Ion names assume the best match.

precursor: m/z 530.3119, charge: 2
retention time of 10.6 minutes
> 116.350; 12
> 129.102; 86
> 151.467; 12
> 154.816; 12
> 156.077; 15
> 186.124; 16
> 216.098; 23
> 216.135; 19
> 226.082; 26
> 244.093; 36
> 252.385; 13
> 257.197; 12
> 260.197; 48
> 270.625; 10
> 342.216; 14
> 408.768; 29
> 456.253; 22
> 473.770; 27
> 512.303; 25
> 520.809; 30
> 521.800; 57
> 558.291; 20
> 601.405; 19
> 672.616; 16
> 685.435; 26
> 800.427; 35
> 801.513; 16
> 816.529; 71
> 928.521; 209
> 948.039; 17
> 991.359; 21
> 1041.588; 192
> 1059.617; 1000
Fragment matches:
m/z 216.10: a2
m/z 226.08: b2-18
m/z 244.09: b2
m/z 260.20: y2
m/z 342.22: int. KVN
m/z 408.77: y7^2
m/z 456.25: b8-17^2
m/z 521.80: precursor-17^2
m/z 558.29: b5
m/z 601.41: y5
m/z 800.43: b7
m/z 816.53: y7
m/z 928.52: b8
m/z 1059.62: precursor
Ranked matches: {"NESKVNKKL": "98%"}
Mods: none
Monoisotopic mass: 1058.6084 Da
Matched intensity: 74%
Backbone bonds with an ion: 5 of 8
Protein match: Shugoshin 2 (SGO2, Q562F6)

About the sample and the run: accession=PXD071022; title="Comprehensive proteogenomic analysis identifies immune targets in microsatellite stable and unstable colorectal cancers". Organism: Homo sapiens. Sample details: material: primary tumor tissue (sigmoid colon); clinical group: colon adenocarcinoma; extract: HLA class I peptides (W6/32 immunoprecipitation). Sample preparation did not include digestion with a protease. The mass spectrometer was Orbitrap Ascend.